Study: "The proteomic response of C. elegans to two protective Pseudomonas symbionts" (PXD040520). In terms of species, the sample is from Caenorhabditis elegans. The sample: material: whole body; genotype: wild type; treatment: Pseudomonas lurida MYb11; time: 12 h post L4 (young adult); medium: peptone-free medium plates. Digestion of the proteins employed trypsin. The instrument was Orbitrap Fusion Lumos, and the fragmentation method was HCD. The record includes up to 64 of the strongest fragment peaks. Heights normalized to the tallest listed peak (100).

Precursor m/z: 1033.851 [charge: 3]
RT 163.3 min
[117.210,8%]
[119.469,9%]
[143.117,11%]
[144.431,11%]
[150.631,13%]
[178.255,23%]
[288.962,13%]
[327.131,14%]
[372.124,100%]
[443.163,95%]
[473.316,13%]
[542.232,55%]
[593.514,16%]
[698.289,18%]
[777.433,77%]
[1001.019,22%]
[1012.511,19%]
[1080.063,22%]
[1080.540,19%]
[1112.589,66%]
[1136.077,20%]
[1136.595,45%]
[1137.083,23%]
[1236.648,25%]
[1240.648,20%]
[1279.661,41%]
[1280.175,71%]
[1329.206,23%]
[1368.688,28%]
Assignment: C[+39.9949]EVAVSSIISASHFFIQQPTHPSFASLR - 40%
Neutral mass: 3098.531 Da
Fragment matches:
m/z 372.124: b3
m/z 443.163: b4
m/z 542.232: b5
m/z 698.289: b7-H2O
m/z 777.433: y7
m/z 1112.589: y10
m/z 1136.077: y20 2+
m/z 1240.648: y11
m/z 1279.661: y23 2+
m/z 1329.206: y24 2+
m/z 1368.688: y12